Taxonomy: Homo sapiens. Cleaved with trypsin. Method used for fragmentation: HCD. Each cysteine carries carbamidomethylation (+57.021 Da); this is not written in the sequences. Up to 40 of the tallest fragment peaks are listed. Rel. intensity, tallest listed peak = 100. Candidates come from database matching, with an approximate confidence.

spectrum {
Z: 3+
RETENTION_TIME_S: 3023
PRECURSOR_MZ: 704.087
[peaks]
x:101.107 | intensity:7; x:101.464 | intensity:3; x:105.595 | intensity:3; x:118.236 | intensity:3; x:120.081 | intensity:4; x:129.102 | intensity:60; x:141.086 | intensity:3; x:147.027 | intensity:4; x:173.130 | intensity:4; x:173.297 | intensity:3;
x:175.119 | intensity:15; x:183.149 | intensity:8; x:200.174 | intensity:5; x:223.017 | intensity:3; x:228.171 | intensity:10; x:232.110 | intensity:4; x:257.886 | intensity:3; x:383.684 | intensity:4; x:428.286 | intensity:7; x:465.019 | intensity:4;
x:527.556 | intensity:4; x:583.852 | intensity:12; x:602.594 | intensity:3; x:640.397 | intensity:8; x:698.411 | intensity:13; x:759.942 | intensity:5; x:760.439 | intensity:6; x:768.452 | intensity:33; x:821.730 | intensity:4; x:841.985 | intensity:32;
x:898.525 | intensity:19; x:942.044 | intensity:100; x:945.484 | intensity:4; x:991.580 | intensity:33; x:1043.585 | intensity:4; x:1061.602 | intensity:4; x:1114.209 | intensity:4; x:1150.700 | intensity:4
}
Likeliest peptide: KVSLFQQILVVQALRPDR, 90%
Mods: none; Elemental formula: C96H164N28O25; Protein match: Cytoplasmic dynein 2 heavy chain 1 (DYNC2H1, Q8NCM8); Residues: 3668-3685; Taxon: Homo sapiens; Measured neutral mass: 2109.239 Da; Residues the ladder does not order: L9-D17
Peaks accounted for:
  101.107 a1
  120.081 imm. F
  175.119 y1
  200.174 a2
  228.171 b2
  428.286 b4
  583.852 y10^2
  640.397 y11^2
  698.411 precursor-17^3
  759.942 y13-17^2
  760.439 y13-17^2 M+1
  768.452 y13^2
  841.985 y14^2
  898.525 y15^2
  942.044 y16^2
  991.580 y17^2